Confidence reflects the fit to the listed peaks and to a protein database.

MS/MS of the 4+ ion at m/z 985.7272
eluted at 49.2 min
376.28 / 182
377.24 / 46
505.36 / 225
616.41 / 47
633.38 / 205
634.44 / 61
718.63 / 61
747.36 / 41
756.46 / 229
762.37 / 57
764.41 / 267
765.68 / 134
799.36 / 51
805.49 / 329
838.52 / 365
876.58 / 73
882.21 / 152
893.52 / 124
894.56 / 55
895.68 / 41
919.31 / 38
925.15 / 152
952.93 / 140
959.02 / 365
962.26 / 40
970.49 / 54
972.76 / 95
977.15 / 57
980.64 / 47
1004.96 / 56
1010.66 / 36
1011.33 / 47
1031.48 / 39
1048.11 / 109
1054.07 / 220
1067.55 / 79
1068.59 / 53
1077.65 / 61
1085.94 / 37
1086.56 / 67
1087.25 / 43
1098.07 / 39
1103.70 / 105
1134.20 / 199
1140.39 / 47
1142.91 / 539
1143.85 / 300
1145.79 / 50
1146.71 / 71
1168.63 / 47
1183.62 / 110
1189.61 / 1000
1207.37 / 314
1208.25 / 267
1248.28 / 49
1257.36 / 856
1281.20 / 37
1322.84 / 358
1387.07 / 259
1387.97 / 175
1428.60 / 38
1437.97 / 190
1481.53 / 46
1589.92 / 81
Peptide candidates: {"[TMT6plex]-LTEELQTVENGYHDNPTLEVMETSSEMQEK[TMT6plex]": "strong"}
Calculated monoisotopic mass: 3938.8807 Da
Mass error: -0.3 ppm
Matched intensity: 28%
Backbone bonds with an ion: 11 of 29
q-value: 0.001
From protein: Podocalyxin (PODXL, O00592)
Residues: 496-525
Taxon: Homo sapiens
Observed mass: 3938.880 Da
Residues the ladder does not order: L1-L18, M21-E22
Assignments:
y1	376.28
y2	505.36
y3	633.38
y4	764.41
y5	893.52
y6	980.64
y7	1067.55
y8	1168.63
y10	1428.60
b18^2	1142.91
b19^2	1207.37
b22^2	1387.07
y3-NH3	616.41
y4-NH3	747.36
b12-NH3	1589.92
y1 iso1	377.24
y3 iso1	634.44
y5 iso1	894.56
y7 iso1	1068.59

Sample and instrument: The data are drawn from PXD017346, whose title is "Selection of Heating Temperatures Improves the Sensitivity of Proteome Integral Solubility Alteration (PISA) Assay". The material is from Homo sapiens. Proteins were cut into peptides with trypsin. Recorded with CID fragmentation (instrument: Orbitrap Fusion). Fragment m/z values are accurate only to about 0.5.